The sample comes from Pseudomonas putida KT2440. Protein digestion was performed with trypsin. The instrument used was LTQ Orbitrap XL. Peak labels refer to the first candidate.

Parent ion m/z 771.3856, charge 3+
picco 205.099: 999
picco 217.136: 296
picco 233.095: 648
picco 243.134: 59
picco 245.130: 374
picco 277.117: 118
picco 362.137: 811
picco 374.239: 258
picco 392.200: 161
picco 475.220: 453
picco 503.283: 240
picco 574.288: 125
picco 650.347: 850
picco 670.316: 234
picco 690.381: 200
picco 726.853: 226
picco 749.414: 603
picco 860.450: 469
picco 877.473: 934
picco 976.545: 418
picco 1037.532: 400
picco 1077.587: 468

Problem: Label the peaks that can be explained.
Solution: 374.24: y3 +NLK | 503.28: y4 +E | 650.35: y5 +F | 749.41: y6 +V | 877.47: y7 +Q | 976.55: y8 +V | 1077.59: y9 +T | 233.10: b2 +TM | 362.14: b3 +E | 475.22: b4 +L | 574.29: b5 +V | 860.45: y7-NH3 | 205.10: a2 | 243.13: EL internal | 277.12: FE internal

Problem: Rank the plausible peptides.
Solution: TMELVEGFEAQTVQVFENLK
Confidence: 99%

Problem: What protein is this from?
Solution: Aminoacrylate/iminopropionate hydrolase/deaminase (ridA, Q88C80), residues 40 to 59.